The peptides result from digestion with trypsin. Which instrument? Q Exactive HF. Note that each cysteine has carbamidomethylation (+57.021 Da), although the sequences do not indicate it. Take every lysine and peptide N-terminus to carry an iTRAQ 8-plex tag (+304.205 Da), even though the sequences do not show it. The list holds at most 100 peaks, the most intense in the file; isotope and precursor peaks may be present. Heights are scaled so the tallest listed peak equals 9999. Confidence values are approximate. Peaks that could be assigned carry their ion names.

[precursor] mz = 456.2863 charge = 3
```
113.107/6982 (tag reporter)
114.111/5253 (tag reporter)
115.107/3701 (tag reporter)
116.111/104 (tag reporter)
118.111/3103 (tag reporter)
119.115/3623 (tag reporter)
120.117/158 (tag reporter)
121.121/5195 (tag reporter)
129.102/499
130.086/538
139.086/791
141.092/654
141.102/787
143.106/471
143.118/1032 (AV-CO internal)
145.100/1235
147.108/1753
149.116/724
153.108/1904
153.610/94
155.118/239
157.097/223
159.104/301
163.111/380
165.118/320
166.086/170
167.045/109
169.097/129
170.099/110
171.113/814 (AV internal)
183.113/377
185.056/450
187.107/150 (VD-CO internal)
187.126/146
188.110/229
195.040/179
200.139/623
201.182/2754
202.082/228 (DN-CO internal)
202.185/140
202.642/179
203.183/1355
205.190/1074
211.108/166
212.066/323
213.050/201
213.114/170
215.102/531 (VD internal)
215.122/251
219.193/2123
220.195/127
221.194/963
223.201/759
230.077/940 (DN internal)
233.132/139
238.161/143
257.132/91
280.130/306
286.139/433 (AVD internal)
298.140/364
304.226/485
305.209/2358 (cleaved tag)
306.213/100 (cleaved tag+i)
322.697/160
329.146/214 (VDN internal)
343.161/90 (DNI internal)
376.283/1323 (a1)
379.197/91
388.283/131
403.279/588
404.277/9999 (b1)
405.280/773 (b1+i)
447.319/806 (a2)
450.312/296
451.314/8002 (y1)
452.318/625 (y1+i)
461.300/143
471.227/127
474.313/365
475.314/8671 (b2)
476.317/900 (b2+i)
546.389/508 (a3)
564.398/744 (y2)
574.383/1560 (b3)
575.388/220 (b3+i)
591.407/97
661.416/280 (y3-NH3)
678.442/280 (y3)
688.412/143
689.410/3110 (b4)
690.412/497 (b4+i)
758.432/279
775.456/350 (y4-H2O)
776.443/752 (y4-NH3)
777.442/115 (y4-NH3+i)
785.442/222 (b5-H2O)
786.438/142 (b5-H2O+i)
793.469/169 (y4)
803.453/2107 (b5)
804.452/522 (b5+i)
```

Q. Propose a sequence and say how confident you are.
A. VAVDNIK
Conf.: 0.99